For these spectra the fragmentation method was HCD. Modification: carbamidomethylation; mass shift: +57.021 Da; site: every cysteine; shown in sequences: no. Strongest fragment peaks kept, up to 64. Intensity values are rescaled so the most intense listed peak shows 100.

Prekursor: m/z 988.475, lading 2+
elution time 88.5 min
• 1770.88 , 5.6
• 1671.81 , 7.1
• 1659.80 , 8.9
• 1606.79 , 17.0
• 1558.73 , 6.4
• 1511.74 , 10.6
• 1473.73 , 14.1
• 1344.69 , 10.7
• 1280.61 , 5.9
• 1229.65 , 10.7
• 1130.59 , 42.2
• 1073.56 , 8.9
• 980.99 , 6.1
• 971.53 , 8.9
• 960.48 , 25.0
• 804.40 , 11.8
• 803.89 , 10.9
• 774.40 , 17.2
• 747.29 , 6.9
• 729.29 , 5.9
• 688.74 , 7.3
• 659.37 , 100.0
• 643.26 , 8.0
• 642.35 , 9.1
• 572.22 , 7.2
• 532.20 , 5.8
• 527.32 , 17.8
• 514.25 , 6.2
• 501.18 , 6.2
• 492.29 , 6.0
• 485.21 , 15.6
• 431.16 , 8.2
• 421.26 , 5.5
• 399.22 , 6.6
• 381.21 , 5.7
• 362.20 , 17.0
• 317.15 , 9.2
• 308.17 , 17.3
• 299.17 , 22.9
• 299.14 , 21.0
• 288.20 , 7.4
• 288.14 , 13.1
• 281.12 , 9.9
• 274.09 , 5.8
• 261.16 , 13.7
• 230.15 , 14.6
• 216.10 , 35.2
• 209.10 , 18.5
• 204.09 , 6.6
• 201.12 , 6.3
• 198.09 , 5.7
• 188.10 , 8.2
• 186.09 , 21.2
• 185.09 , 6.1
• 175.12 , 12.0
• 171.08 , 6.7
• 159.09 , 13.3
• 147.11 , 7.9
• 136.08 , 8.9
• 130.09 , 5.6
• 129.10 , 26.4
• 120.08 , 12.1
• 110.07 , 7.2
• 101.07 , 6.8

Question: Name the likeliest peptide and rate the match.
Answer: NTTWEDVGLWDPSLTKN, 99%

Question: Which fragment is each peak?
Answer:
659.37 y6
1130.59 y10
216.10 b2
960.48 y8
299.14 b3-18
527.32 int PSLTK
774.40 y7
362.20 y3
485.21 b4-18
230.15 int TK
1473.73 y13
261.16 y2
159.09 imm W
288.14 int TW
1344.69 y12
1229.65 y11
317.15 b3
642.35 y6-17
1073.56 y9
1659.80 y14
431.16 int WED
188.10 a2
747.29 b6
399.22 int PSLT
201.12 int SL
185.09 int PS
729.29 b6-18
532.20 int TWED
198.09 b2-18